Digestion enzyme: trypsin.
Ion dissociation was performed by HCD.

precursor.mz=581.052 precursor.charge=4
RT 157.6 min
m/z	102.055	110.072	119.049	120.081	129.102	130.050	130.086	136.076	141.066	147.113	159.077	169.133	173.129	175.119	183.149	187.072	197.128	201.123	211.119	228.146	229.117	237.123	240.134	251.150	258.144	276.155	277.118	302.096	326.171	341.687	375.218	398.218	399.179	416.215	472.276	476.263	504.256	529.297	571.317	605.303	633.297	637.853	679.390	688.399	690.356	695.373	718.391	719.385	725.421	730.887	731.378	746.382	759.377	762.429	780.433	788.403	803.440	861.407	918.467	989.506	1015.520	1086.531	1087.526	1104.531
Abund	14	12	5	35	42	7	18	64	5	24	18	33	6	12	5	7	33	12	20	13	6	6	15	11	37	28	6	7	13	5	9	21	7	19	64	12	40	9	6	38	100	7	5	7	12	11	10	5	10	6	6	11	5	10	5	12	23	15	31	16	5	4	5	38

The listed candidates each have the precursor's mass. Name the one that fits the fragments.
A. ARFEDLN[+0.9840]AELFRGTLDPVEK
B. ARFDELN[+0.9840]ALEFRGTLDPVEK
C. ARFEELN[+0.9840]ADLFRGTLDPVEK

It is C, ARFEELN[+0.9840]ADLFRGTLDPVEK. Ion matches (b and y): 7 for A, 5 for B and 12 for C.

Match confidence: very strong, 99%
Fragment ions:
633.297 b5+
472.276 y4+
129.102 y1-H2O+
504.256 b4+
605.303 a5+
258.144 y2-H2O+
120.081 Imm-F
169.133 int(PV-CO)
197.128 int(PV)
276.155 y2+
147.113 y1+
211.119 b2-NH3+
130.086 y1-NH3+
159.077 int(GT)
861.407 b7+
102.055 Imm-E
228.146 b2+
326.171 int(LDP)
788.403 y14++
201.123 int(LN[+0.9840]-CO)
476.263 a4+
695.373 y12++
746.382 b6+
718.391 a6+
637.853 y11++
302.096 int(N[+0.9840]AD)
187.072 int(N[+0.9840]A)
229.117 int(LN[+0.9840])
730.887 y13++
277.118 int(FE)
141.066 int(GT-H2O)